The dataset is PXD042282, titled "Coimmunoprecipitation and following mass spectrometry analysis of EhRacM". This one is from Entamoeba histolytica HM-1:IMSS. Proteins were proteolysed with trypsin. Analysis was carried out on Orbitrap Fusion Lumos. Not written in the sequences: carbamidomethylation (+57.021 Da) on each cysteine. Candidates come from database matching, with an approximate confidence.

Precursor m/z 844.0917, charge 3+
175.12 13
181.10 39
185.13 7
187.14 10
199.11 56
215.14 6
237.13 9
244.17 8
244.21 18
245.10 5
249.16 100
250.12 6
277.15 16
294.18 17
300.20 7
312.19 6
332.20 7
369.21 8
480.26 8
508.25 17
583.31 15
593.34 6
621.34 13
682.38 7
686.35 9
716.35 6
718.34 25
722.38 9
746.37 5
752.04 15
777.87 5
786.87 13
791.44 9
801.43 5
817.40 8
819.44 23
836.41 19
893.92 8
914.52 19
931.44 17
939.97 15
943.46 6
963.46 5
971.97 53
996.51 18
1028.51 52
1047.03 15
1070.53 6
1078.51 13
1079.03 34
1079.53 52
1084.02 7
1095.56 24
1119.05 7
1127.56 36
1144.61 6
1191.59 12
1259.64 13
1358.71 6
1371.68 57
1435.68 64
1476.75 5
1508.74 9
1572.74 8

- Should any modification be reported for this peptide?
  Yes; oxidation on M12.

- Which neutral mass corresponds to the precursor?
  2529.253 Da, where the mass equals 3 times (m/z − 1.00728).

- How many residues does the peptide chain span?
  It has 22 residues.

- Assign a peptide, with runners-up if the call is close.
  YIPTIGVDVHPM(+15.99)LFNTNCGPIR (confidence 99%)

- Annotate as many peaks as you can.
  249.16 a2 | 1435.68 y12 | 1371.68 y12-CH4SO | 199.11 int. PT | 971.97 y17^2+ | 1079.53 y19^2+ 13C | 1028.51 y18^2+ | 181.10 int. PT-H2O | 1127.56 y20^2+ | 1079.03 y19^2+ | 718.34 y12^2+ | 1095.56 y20-CH4SO^2+ | 836.41 y14^2+ | 996.51 y18-CH4SO^2+ | 294.18 int. IPT-H2O | 931.44 y8 | 277.15 b2 | 752.04 y20^3+ | 583.31 int. PTIGVD | 939.97 y17-CH4SO^2+ | 1047.03 y19-CH4SO^2+ | 175.12 y1 | 1078.51 y9 | 786.87 y13^2+ | 1191.59 y10 | 187.14 int. TI-CO | 237.13 int. VH | 686.35 y12-CH4SO^2+ | 1508.74 y13-CH4SO | 1572.74 y13 | 369.21 int. PTIG | 893.92 y15^2+ | 817.40 y7 | 1119.05 y20-NH3^2+ | 1070.53 y19-NH3^2+ | 716.35 y6 | 943.46 y16^2+ | 215.14 int. TI | 312.19 int. IPT | 963.46 y17-NH3^2+ | 245.10 int. PM(+15.99) | 777.87 y13-H2O^2+